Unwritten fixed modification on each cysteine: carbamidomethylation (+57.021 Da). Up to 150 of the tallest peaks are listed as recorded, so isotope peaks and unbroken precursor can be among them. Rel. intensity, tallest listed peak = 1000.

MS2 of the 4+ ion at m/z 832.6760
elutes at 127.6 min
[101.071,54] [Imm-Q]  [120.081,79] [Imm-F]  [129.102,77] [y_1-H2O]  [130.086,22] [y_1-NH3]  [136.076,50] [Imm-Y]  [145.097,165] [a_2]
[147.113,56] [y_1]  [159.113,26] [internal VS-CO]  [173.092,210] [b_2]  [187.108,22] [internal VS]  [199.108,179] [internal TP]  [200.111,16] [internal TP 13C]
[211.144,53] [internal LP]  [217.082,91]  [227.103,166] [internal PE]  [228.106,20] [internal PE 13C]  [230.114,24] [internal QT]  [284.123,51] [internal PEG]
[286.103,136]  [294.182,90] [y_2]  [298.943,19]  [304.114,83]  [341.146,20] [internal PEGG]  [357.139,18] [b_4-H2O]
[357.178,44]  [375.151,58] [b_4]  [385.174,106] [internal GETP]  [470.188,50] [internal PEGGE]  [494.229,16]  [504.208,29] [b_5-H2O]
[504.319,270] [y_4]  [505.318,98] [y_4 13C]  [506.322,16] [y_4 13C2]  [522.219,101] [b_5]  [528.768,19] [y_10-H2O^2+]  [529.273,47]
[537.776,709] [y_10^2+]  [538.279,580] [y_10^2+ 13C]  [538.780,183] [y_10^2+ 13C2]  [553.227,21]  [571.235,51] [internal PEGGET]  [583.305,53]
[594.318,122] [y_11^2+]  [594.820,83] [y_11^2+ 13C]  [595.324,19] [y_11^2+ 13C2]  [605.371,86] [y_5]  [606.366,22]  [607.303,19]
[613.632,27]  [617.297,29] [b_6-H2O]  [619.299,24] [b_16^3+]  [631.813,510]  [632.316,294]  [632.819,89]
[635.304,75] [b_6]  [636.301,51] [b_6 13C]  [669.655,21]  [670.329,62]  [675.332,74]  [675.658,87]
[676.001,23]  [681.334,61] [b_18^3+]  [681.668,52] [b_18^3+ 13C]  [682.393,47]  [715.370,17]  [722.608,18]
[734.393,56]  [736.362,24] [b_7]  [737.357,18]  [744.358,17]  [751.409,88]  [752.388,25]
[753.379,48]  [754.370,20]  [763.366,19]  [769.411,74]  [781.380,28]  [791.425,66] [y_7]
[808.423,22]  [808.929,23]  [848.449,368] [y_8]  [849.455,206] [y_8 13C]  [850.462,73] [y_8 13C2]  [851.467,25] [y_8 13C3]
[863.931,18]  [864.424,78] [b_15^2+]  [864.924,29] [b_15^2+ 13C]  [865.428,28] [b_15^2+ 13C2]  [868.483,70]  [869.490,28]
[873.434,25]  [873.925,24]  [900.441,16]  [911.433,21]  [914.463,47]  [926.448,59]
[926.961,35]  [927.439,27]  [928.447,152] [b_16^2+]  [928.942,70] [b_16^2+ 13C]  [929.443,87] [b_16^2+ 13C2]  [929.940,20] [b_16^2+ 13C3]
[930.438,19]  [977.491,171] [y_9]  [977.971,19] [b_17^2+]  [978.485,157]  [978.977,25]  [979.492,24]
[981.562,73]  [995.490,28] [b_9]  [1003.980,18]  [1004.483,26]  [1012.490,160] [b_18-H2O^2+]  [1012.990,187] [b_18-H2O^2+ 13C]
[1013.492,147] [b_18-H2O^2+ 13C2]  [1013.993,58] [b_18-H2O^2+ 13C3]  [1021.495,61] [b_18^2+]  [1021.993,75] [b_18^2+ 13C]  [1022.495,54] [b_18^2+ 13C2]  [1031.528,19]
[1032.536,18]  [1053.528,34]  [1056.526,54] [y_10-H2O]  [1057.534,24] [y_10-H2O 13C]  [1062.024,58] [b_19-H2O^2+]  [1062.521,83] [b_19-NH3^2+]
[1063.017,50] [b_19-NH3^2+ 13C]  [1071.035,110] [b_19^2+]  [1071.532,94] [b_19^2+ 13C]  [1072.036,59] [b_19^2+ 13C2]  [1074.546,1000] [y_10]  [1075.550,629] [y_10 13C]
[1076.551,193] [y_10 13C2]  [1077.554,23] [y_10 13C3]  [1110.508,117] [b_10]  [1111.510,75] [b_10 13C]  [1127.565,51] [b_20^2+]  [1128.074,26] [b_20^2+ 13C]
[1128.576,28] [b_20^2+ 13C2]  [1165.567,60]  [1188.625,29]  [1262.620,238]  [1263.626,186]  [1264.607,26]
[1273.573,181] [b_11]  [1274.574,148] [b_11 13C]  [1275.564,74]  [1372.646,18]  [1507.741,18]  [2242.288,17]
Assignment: TASDFITKMDYPKQTQVSVLPEGGETPLFK, high, 99%
Modifications: none
Formula: C150H235N35O48S
Mass error: +0.1 ppm
Matched intensity: 72%

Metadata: Organism(s): Homo sapiens. The digestion used trypsin. How were the ions fragmented? By HCD.